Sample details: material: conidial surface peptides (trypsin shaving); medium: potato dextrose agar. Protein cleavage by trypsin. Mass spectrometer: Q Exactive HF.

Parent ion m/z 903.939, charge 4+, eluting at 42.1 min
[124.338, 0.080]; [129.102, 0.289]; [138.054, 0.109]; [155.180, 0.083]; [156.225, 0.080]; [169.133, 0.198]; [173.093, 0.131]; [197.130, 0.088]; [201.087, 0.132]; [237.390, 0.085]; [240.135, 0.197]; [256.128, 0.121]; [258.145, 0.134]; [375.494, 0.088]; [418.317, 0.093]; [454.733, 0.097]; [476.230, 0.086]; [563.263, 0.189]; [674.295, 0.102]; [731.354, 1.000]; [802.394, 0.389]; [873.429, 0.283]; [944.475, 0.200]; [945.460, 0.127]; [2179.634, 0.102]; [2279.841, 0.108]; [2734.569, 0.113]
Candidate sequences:
1. EKTEDAKPVEAAAEPVAATSATAEATEAAAPASAEEK: low
Observed mass: 3611.727 Da
Peaks accounted for:
129.102 → y1-H2O
169.133 → internal-PV-CO
173.093 → internal-AT
197.130 → internal-PV
201.087 → internal-EA
240.135 → b2-H2O
256.128 → internal-PAS
258.145 → b2
476.230 → y4
563.263 → y5
674.295 → b6
731.354 → y7
802.394 → b7
873.429 → y9
944.475 → y10